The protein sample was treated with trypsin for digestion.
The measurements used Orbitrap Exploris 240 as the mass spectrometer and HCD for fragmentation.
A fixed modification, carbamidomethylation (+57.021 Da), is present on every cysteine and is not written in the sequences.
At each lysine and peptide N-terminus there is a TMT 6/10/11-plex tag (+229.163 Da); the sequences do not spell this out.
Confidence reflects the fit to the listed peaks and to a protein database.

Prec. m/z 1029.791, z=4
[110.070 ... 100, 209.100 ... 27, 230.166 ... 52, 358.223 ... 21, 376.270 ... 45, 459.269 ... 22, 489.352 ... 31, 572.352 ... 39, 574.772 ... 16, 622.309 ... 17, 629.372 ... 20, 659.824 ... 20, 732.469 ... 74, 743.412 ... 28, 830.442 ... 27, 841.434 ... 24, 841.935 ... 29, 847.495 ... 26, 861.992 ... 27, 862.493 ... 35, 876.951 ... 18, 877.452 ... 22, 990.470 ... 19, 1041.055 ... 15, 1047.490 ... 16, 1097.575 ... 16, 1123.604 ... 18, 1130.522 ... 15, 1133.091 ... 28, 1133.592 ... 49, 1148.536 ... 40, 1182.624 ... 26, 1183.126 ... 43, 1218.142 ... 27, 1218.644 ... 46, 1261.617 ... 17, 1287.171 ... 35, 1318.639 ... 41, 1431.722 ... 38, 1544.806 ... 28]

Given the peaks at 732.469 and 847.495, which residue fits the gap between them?
gap=115.026; residue=aspartate (D); residue mass=115.027

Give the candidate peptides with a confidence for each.
QTIGNSCGTIGLIHAVANNQDKLEFEDGSVLK (prob. 99%)

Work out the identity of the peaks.
imm H (110.070); internal HA (209.100); whole tag (230.166); b1 (358.223); y1 (376.270); b2 (459.269); y2 (489.352); b3 (572.352); b4 (629.372); y5 (732.469); b5 (743.412); b6 (830.442); b14 2+ (841.434); b14 2+ 13C (841.935); y6 (847.495); y11 2+ (861.992); y11 2+ 13C (862.493); b15 2+ (876.951); b15 2+ 13C (877.452); b7 (990.470); b8 (1047.490); y15 2+ (1097.575); y8 (1123.604); b9-H2O (1130.522); y16 2+ (1133.091); y16 2+ 13C (1133.592); b9 (1148.536); y17 2+ (1182.624); y17 2+ 13C (1183.126); y18 2+ (1218.142); y18 2+ 13C (1218.644); b10 (1261.617); b11 (1318.639); b12 (1431.722); b13 (1544.806)